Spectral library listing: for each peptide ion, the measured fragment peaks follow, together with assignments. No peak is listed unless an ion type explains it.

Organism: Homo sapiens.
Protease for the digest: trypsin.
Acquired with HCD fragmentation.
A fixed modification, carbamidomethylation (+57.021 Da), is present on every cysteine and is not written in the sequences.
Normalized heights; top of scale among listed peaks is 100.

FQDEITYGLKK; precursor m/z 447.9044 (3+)
101.071 [6] [imm Q]
102.055 [8] [imm E]
120.081 [100] [imm F]
129.102 [60] [y1-H2O]
130.086 [11] [y1-NH3]
136.075 [31] [imm Y]
147.112 [16] [y1]
197.128 [4] [internal-IT-H2O]
215.139 [4] [internal-IT]
217.081 [10] [internal-DE-CO]
227.066 [3] [internal-DE-H2O]
244.092 [9] [internal-QD]
245.076 [14] [internal-DE]
259.107 [5] [b2-NH3]
275.207 [13] [y2]
276.134 [14] [b2]
304.691 [5] [y5(2+)]
322.139 [4] [internal-TYG]
355.215 [3] [y6(2+)]
358.161 [4] [internal-DEI]
373.134 [4] [internal-QDE]
391.160 [8] [b3]
445.312 [25] [y4]
467.274 [3] [y8-H2O(2+)]
503.176 [4] [b4-NH3]
520.204 [11] [b4]
524.782 [3] [y9-H2O(2+)]
533.792 [7] [y9(2+)]
588.817 [8] [y10-H2O(2+)]
589.311 [14] [y10-NH3(2+)]
608.376 [26] [y5]
709.422 [30] [y6]
822.508 [9] [y7]
P(correct): 99%

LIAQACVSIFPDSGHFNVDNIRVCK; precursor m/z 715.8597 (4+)
101.071 [6] [imm Q]
110.072 [7] [imm H]
120.081 [59] [imm F]
129.102 [12] [y1-H2O]
130.086 [4] [y1-NH3]
133.043 [6] [imm C(cam)]
147.113 [6] [y1]
173.128 [10] [internal-SI-CO]
187.108 [8] [internal-VS]
199.180 [54] [a2]
200.103 [26] [internal-AQ]
201.123 [10] [internal-SI]
227.175 [31] [b2]
232.075 [14] [internal-AC]
232.111 [14] [internal-CV-CO]
260.106 [6] [internal-CV]
271.140 [10] [internal-AQA]
298.212 [6] [b3]
313.187 [4] [internal-IAQ]
329.127 [6] [internal-CVS-H2O]
331.144 [5] [internal-ACV]
347.137 [5] [internal-CVS]
384.225 [4] [internal-IAQA]
494.199 [5] [internal-PDSGH]
497.307 [4] [b5]
515.926 [4] [y13(3+)]
562.314 [5] [y4]
586.617 [31] [y15(3+)]
635.641 [14] [y16(3+)]
641.265 [6] [internal-PDSGHF]
701.357 [6] [y11(2+)]
729.866 [5] [y12(2+)]
773.382 [24] [y13(2+)]
789.443 [10] [y6]
825.427 [7] [b8-H2O]
830.896 [11] [y14(2+)]
843.440 [7] [b8]
870.415 [6] [y15-H2O(2+)]
870.911 [10] [y15-NH3(2+)]
879.422 [100] [y15(2+)]
904.463 [8] [y7]
952.955 [49] [y16(2+)]
1003.530 [5] [y8]
1009.498 [12] [y17(2+)]
1053.015 [37] [y18(2+)]
1102.549 [11] [y19(2+)]
1117.580 [9] [y9]
1182.562 [5] [y20(2+)]
1218.089 [7] [y21(2+)]
1264.642 [8] [y10]
1757.837 [4] [y15]
P(correct): 99%